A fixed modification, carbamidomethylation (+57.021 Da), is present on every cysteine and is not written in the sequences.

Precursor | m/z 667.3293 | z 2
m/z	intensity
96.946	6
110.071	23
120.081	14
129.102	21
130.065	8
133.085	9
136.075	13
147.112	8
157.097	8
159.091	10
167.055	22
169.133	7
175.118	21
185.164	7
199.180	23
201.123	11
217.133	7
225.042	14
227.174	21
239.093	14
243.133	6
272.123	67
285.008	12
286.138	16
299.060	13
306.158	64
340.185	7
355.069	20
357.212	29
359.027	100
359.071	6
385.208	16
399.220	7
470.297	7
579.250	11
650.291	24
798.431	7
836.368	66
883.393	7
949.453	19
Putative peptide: VGDLIWAASDMR
Estimated confidence: 0.99
Alternative assignments: none
Elemental formula: C58H92N16O18S; Mass error: -4.2 ppm; Intensity explained: 55%; Backbone bonds with an ion: 8 of 11; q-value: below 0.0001; Source protein: Pyruvate dehydrogenase E1 component (pdhA, A0A0K2GIK6); Location: 612-623; Residues the ladder does not order: V1-G2, A8-D10
Fragment assignments: a(2) 129.102, b(2) 157.097, imm(W) 159.091, y(1) 175.118, int LI-CO 199.180, int LI 227.174, b(3) 272.123, int GDL 286.138, y(2) 306.158, a(4) 357.212, b(4) 385.208, int GDLI 399.220, y(5) 579.250, y(6) 650.291, y(7) 836.368, y(8) 949.453

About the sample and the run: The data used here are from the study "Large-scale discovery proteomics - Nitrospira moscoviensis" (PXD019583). Species of origin: Nitrospira moscoviensis. The sample was digested using trypsin. The instrument in this experiment was Q Exactive.